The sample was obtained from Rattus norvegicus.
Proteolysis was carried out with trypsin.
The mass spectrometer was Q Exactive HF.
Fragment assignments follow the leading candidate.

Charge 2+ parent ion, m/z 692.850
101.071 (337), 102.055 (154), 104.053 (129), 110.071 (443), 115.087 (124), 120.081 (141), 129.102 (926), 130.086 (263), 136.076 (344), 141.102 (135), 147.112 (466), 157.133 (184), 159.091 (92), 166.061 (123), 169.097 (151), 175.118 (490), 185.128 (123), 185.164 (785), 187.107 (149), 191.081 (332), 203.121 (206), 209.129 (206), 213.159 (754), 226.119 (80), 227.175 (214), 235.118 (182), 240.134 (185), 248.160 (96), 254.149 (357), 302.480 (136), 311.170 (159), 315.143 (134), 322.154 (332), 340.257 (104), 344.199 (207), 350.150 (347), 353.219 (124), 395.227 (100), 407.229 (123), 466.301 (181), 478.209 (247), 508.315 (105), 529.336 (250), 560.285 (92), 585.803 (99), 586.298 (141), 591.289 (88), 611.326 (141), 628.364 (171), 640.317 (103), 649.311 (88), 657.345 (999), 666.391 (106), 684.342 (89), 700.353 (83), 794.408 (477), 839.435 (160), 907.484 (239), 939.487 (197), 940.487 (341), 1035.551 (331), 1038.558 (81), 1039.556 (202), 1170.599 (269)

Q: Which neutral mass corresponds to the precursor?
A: The m/z less the proton mass (1.00728), all multiplied by 2, is 1383.685 Da.

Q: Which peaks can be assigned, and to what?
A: 101.071 [immonium Q], 110.071 [immonium H], 120.081 [immonium F], 136.076 [immonium Y], 159.091 [immonium W], 175.118 [y1], 322.154 [a2], 350.150 [b2], 478.209 [b3], 560.285 [y4], 591.289 [b4], 611.326 [y9^2], 640.317 [y5-17], 657.345 [y5], 684.342 [parent-17^2], 794.408 [y6], 907.484 [y7], 1035.551 [y8]

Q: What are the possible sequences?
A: YWQIHPHTFR (prob. 99%)
Probable co-eluting peptide: VIMVTGDHPITAK (2+), giving 147.112 [y1], 213.159 [b2], 344.199 [b3], 529.336 [y5], 666.391 [y6], 939.487 [y9], 1038.558 [y10]